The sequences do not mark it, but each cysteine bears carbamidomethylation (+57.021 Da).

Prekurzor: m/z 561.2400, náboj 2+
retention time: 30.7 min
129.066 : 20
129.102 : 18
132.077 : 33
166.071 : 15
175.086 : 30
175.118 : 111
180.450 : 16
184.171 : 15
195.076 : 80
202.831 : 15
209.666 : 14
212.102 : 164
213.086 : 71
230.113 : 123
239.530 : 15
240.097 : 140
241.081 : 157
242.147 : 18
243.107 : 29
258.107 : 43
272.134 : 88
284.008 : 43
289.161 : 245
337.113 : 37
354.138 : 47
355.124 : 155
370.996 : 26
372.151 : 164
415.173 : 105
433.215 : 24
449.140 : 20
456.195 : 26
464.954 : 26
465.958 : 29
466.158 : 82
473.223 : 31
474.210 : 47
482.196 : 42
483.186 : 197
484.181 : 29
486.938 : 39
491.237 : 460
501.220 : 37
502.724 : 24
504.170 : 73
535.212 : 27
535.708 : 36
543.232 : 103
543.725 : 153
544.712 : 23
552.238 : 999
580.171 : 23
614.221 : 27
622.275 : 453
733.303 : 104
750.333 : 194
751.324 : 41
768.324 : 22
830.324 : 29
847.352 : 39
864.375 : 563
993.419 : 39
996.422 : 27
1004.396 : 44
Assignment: QENQMW[+15.9949]NR
How sure: 90%
Lower-ranked matches: n/a
PTMs: oxidation on W6 | Source protein: Protein HEXIM2 (HEXIM2, Q96MH2) | Position in protein: 268-275 | Organism: Homo sapiens | Order taken from the database: none
Annotated peaks:
175.118,y1
230.113,a2
240.097,b2-H2O
241.081,b2-NH3
243.107,int. NQ
258.107,b2
272.134,y2-NH3
289.161,y2
354.138,b3-H2O
355.124,b3-NH3
372.151,b3
473.223,y3-H2O
474.210,y3-NH3
482.196,b4-H2O
483.186,b4-NH3
491.237,y3
552.238,parent-H2O(2+)
614.221,b5-NH3
622.275,y4
733.303,y5-NH3
750.333,y5
847.352,y6-NH3
864.375,y6
993.419,y7

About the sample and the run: This sample is of Homo sapiens origin. The peptides result from digestion with trypsin. Frag. method: HCD.